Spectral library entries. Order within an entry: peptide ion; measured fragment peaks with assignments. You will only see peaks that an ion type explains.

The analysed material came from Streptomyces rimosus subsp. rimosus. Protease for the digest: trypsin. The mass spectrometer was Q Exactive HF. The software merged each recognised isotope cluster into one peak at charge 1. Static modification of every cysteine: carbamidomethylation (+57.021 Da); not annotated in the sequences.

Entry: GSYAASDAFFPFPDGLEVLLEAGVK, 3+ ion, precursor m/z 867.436
```text
185.0926 : 0.03 int(PD-CO)
213.0875 : 0.08 int(PD)
217.1340 : 0.22 int(FP-CO)
235.1080 : 0.04 int(YA)
245.1289 : 0.12 int(FP)
270.1087 : 0.13 int(PDG)
274.1034 : 0.06 int(ASD)
290.1145 : 0.14 b3-H2O
303.2033 : 0.07 y3
308.1246 : 0.09 b3
334.1399 : 0.06 int(DAF)
345.1403 : 0.04 int(AASD)
351.1692 : 0.03 a4
374.2405 : 0.13 y4
379.1621 : 0.08 b4
383.1930 : 0.07 int(PDGL)
393.1747 : 0.03 int(SYAA)
421.1721 : 0.03 int(SDAF)
422.2078 : 0.03 a5
432.1890 : 0.05 b5-H2O
450.1990 : 0.05 b5
481.2075 : 0.03 int(DAFF)
503.2840 : 0.14 y5
512.2357 : 0.13 int(PDGLE)
611.3038 : 0.09 int(PDGLEV)
616.3680 : 0.24 y6
627.3159 : 0.03 int(PFPDGL)
634.2483 : 0.03 b7-H2O
705.2831 : 0.06 b8-H2O
723.2957 : 0.03 b8
729.4534 : 0.29 y7
743.9121 : 0.04 y14^2
828.5200 : 0.25 y8
852.3502 : 0.06 b9-H2O
870.3582 : 0.07 b9
957.5636 : 0.31 y9
966.5192 : 0.03 y18-NH3^2
999.4218 : 0.09 b10-H2O
1017.4300 : 0.08 b10
1070.6521 : 0.04 y10
1127.6694 : 0.19 y11
1242.6968 : 0.09 y12
1339.7500 : 1.00 y13
1486.8173 : 0.08 y14
1583.8719 : 0.28 y15
1730.9412 : 0.11 y16
```
Confidence: 99%